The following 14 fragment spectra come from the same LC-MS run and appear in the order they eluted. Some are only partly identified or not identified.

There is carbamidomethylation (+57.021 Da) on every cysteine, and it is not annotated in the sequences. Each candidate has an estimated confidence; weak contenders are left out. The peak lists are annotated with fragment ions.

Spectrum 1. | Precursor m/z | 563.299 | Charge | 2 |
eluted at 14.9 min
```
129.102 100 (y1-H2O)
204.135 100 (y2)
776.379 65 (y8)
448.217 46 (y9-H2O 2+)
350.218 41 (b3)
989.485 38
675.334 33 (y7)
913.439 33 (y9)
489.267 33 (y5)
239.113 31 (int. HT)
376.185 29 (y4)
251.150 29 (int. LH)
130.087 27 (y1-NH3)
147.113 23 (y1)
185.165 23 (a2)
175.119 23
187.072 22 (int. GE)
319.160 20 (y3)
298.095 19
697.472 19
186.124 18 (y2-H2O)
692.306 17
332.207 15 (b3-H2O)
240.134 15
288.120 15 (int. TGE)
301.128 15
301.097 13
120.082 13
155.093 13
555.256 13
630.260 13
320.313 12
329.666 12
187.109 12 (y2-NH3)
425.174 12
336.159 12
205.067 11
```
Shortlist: {"VLHTGEIGDGK": "99%"}
Modified residues: none | Bonds covered: 8 of 10 | Precursor neutral mass: 1124.583 Da

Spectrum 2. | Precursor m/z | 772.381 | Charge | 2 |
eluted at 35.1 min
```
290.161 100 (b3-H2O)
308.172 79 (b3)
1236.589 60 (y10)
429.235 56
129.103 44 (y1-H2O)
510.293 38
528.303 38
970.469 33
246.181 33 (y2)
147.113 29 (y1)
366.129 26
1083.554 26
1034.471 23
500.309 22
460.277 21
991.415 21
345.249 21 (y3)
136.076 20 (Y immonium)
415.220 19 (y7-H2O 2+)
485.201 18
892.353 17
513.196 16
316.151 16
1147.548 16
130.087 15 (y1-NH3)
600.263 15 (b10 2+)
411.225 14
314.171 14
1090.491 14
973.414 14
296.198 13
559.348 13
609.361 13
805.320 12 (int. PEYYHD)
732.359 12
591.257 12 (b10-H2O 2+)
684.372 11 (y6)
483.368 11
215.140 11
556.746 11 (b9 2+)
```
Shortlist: {"GIHPEYYHDSVVK": "99%"}
Modified residues: none | Bonds covered: 6 of 12 | Precursor neutral mass: 1542.747 Da

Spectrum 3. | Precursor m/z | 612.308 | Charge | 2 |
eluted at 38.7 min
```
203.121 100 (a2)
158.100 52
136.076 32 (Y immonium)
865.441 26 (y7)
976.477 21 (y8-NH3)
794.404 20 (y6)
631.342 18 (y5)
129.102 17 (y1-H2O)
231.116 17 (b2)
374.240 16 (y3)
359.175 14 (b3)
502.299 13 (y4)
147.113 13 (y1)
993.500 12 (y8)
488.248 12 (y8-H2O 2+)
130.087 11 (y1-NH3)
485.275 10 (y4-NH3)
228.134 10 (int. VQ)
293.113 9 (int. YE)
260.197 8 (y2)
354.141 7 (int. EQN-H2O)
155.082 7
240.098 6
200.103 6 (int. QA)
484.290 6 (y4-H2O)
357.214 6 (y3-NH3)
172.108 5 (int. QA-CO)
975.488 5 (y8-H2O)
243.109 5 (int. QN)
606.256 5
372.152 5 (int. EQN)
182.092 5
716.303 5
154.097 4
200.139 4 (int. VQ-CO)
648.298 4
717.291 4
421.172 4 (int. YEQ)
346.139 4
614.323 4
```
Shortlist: {"MVQAYEQNLK": "99%"}
Modified residues: none | Bonds covered: 8 of 9 | Precursor neutral mass: 1222.601 Da

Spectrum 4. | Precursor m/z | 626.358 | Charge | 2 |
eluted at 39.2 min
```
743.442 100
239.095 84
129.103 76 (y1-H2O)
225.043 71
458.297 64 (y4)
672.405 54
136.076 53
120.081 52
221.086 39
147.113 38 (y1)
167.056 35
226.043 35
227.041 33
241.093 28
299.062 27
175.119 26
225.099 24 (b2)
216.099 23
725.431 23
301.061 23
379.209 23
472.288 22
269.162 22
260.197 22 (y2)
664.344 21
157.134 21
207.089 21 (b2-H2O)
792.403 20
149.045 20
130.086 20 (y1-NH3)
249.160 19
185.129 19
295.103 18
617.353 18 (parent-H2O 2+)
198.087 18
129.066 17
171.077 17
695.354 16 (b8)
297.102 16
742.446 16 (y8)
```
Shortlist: {"HSTLAGAGVPTIK": "99%"}
Modified residues: none | Bonds covered: 6 of 12 | Precursor neutral mass: 1250.701 Da

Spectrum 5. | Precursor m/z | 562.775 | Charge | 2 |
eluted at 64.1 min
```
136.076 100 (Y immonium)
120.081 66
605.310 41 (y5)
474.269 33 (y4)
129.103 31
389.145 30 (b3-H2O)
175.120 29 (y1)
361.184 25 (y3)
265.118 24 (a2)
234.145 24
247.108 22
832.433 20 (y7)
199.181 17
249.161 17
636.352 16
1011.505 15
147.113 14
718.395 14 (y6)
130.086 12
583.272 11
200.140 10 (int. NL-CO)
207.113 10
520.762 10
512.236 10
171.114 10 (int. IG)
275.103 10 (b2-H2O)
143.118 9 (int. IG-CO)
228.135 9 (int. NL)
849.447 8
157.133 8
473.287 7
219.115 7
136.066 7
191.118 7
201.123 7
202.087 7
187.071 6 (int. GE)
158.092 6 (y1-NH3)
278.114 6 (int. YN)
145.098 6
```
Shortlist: {"EYNLMIGER": "99%"}
Modified residues: none | Bonds covered: 6 of 8 | Precursor neutral mass: 1123.535 Da

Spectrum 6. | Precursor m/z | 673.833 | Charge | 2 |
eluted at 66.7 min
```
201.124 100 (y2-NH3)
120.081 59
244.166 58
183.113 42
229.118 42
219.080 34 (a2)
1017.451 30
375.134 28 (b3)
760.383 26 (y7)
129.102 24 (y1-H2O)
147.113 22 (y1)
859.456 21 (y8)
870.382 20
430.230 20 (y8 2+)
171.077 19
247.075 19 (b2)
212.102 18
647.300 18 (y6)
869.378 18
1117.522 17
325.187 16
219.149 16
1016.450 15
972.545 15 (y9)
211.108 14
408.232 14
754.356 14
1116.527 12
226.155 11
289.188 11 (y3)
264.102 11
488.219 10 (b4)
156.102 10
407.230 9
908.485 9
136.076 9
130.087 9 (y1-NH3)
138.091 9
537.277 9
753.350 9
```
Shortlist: {"DMQLVINEDAAK": "99%"}
Modified residues: none | Bonds covered: 7 of 11 | Precursor neutral mass: 1345.651 Da

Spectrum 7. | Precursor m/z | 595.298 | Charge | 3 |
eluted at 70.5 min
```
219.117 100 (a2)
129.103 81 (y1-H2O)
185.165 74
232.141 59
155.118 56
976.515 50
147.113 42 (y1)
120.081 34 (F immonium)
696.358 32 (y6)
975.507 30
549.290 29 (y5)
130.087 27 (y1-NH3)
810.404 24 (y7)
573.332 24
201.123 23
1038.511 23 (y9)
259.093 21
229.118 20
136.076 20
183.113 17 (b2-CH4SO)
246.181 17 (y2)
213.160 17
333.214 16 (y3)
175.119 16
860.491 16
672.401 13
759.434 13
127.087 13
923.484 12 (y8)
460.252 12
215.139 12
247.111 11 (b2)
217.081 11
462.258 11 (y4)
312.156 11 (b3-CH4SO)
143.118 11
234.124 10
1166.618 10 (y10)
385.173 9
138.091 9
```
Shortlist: {"M[+15.9949]VEEIKDINFSESVK": "99%"}
Modified residues: oxidation on M1 | Bonds covered: 11 of 14 | Precursor neutral mass: 1782.872 Da

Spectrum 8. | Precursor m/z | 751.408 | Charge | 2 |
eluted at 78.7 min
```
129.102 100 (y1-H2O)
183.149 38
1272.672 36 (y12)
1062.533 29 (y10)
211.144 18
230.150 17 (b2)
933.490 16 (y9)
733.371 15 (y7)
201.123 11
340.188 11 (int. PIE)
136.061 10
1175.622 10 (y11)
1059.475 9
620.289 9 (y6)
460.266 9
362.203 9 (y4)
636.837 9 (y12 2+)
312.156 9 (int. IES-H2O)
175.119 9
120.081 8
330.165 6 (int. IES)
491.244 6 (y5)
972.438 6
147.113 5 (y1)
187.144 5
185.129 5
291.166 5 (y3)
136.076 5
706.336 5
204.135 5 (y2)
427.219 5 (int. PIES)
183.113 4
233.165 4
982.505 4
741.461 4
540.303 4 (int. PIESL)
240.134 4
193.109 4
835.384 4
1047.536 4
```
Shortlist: {"TKPIESLLEEASGK": "99%"}
Modified residues: none | Bonds covered: 11 of 13 | Precursor neutral mass: 1500.801 Da

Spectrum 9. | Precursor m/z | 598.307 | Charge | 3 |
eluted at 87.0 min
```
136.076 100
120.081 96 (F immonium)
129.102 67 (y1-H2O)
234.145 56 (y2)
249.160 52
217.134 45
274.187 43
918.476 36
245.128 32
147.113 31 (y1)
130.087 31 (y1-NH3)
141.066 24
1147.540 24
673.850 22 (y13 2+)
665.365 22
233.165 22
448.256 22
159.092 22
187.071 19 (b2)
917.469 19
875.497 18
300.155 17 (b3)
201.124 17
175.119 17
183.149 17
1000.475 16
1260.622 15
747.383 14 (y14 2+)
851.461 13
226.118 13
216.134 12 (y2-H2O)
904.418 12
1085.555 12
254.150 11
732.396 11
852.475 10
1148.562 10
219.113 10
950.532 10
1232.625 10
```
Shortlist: {"ADIFAEGDRIDVSGISK": "90%"}
Modified residues: none | Bonds covered: 5 of 16 | Precursor neutral mass: 1791.899 Da

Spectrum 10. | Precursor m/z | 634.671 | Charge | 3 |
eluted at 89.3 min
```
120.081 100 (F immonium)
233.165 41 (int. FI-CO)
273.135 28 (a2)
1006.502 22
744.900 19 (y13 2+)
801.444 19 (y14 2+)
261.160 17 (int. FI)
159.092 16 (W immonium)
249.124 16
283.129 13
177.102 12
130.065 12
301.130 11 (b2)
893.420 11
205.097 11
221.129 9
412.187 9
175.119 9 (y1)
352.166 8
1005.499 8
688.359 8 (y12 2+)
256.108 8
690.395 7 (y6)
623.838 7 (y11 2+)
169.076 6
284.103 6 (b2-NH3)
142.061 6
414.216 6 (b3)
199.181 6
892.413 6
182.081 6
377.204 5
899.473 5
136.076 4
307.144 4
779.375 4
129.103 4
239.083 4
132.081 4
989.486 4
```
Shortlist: {"NWILENQTGRPSFIAR": "90%"}
Modified residues: none | Bonds covered: 6 of 15 | Precursor neutral mass: 1900.991 Da

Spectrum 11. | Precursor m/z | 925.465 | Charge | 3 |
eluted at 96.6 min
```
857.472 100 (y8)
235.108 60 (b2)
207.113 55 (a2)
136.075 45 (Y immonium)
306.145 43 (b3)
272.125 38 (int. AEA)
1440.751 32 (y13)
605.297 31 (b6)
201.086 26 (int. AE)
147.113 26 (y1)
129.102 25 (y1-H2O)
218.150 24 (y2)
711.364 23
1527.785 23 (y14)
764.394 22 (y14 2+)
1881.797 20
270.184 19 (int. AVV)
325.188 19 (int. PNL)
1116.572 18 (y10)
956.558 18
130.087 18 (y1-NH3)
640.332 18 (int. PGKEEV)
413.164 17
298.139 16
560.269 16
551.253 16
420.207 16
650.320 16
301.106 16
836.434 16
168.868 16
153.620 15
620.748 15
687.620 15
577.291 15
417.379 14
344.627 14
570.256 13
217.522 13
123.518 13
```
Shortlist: {"AYAEAVVLDESVSPNLCVPGKEEVAK": "90%"}
Modified residues: only the fixed ones | Bonds covered: 9 of 25 | Precursor neutral mass: 2773.373 Da

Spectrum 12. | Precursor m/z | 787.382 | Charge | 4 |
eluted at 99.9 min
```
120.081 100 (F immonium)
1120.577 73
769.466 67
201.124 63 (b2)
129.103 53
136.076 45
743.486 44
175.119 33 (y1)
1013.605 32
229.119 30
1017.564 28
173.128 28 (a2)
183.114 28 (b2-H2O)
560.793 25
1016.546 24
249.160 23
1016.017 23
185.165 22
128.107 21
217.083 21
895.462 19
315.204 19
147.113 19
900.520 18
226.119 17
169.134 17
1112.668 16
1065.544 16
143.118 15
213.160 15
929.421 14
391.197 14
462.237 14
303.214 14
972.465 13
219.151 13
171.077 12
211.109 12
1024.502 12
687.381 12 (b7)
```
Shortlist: {"VTNTSALEFHIDTDEANACEIKNDALVR": "60%", "something else": "40%"}
Precursor neutral mass: 3145.499 Da

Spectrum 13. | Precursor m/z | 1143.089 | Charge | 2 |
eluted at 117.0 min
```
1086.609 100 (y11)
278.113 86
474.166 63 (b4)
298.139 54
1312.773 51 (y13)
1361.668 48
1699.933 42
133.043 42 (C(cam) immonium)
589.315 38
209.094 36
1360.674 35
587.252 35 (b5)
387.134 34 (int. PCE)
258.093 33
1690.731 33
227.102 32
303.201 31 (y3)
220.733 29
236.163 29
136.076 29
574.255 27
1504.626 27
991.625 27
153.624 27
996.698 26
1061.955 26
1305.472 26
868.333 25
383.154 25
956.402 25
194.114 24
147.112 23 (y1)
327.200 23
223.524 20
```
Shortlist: {"SPCEIGDDVLIGANSVILEGVK": "90%"}
Modified residues: only the fixed ones | Bonds covered: 6 of 21 | Precursor neutral mass: 2284.163 Da

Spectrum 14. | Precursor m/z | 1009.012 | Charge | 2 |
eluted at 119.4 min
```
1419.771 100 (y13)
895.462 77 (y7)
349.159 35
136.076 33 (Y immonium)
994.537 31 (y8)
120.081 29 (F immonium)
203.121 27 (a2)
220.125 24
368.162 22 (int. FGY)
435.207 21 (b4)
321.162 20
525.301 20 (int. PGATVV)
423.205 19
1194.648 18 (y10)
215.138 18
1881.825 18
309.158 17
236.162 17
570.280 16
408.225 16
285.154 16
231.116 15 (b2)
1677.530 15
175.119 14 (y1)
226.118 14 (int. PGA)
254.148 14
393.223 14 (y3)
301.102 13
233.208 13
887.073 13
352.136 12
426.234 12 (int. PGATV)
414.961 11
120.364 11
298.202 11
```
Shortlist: {"MVFGYPGATVVPIYEAFR": "90%"}
Modified residues: none | Bonds covered: 8 of 17 | Precursor neutral mass: 2016.009 Da

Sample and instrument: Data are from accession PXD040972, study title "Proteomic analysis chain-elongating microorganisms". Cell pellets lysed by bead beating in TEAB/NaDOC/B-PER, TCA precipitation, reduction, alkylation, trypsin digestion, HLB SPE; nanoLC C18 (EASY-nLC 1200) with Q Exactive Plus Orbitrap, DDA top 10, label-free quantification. Sample details: organism: Clostridium kluyveri-dominated enrichment culture; material: cell pellet; medium: mineral medium. Digestion protease: trypsin. Acquired with HCD fragmentation.